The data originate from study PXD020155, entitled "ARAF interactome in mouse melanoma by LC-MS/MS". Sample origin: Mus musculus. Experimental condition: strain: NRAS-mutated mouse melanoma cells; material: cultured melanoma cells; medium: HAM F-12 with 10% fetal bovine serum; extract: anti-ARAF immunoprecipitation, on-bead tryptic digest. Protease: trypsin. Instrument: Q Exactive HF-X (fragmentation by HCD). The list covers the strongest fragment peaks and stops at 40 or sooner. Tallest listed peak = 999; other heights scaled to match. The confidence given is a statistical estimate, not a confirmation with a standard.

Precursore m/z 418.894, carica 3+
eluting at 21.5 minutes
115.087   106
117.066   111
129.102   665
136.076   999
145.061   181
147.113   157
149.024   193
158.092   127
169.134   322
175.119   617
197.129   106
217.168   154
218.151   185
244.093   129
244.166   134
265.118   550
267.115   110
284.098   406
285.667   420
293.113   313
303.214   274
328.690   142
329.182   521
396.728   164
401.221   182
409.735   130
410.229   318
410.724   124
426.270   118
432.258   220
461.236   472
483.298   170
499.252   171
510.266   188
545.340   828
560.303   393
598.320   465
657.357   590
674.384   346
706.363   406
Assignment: SGEKPVPVDQAK (high, 99%)
Calculated monoisotopic mass: 1253.6616 Da
Explained intensity: 34%
Cleavages seen: 7 of 11
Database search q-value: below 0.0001
Protein: Mediator of RNA polymerase II transcription subunit 6 (Med6, Q921D4)
Position in protein: 197-208
Protein's organism: Mus musculus
Neutral mass: 1253.660 Da
Stretches of unproven order: S1-G2, E3-P5, D9-Q10
Fragment assignments: {"y1-H2O": 129.102, "y6": 657.357, "y6++": 329.182, "y4": 461.236, "b6": 598.320, "y5": 560.303, "b10-H2O++": 510.266, "y2": 218.151, "b2": 145.061, "b5": 499.252, "y1": 147.113, "a2": 117.066}